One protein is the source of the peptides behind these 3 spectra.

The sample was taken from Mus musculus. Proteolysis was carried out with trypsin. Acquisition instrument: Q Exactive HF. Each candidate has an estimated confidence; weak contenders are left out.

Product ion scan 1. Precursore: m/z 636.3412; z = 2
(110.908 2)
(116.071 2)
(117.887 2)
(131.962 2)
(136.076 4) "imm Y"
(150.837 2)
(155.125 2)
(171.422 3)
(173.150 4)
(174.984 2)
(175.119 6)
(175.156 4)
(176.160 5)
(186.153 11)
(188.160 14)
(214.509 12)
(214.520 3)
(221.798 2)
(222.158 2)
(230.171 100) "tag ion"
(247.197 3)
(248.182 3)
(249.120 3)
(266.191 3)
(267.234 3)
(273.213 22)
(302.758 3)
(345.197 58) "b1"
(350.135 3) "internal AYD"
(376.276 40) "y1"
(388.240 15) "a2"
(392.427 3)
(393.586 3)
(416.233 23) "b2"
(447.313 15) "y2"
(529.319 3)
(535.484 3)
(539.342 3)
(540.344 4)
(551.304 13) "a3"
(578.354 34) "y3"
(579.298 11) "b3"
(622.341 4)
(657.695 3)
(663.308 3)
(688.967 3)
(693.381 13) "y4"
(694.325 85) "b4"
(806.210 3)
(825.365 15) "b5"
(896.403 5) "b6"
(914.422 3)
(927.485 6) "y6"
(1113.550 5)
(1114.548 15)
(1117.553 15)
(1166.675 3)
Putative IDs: {"(tmt)-DAYDMAK(tmt)": "confident, 99%"}

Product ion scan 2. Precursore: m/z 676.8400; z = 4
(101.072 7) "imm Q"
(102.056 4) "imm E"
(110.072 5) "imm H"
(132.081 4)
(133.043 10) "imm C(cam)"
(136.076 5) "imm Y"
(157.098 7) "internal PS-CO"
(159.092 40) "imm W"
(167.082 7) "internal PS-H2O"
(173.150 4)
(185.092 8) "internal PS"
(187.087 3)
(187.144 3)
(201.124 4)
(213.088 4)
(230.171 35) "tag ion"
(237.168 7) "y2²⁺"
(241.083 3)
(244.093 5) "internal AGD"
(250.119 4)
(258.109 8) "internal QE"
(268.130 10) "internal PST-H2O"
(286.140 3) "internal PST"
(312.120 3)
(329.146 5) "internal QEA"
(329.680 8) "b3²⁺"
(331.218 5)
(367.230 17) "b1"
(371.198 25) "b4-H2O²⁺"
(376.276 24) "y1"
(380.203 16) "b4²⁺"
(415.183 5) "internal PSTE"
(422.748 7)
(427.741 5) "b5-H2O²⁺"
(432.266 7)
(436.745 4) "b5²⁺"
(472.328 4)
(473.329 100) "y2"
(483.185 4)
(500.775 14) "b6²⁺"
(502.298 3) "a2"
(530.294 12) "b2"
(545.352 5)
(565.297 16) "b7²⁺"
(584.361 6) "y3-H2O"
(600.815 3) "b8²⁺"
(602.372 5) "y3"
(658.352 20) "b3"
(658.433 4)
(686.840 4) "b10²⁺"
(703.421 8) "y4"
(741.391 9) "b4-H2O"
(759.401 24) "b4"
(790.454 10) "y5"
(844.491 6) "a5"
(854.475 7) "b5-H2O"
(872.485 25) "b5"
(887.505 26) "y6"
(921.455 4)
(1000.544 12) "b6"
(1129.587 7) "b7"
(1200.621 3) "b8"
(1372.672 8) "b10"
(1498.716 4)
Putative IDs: {"(tmt)-HYQTIQEAGDWC(cam)VPSTEPK(tmt)": "fairly confident, 90%"}

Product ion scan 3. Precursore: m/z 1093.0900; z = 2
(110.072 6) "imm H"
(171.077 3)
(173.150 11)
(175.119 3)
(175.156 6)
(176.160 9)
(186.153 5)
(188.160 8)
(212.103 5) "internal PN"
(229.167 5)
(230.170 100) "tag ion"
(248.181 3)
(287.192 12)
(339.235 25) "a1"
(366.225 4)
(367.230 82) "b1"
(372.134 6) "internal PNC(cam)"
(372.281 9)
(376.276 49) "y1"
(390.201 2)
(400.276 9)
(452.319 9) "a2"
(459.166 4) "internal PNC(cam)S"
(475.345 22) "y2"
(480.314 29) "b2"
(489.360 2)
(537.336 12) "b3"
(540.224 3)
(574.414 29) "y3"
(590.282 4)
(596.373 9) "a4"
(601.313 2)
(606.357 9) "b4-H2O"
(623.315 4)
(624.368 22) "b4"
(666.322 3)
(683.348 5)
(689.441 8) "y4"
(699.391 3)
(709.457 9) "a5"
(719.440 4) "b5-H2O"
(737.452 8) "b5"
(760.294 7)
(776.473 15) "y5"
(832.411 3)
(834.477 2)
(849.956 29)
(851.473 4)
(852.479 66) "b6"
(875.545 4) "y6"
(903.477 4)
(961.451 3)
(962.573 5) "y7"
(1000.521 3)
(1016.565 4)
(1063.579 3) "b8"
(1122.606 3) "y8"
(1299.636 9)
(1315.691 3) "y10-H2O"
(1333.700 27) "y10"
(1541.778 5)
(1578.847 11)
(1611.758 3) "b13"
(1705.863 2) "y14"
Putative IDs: {"(tmt)-HIGSIDPNC(cam)SVSDVVK(tmt)": "confident, 99%"}

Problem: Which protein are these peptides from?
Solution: [Pyruvate dehydrogenase (acetyl-transferring)] kinase isozyme 2, mitochondrial (Pdk2, Q9JK42).

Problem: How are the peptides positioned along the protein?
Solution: HIGSIDPNCSVSDVVK (187-202), DAYDMAK (203-209), HYQTIQEAGDWCVPSTEPK (381-399).

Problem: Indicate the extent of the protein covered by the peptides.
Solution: Out of 407 residues, 42; that is 10%.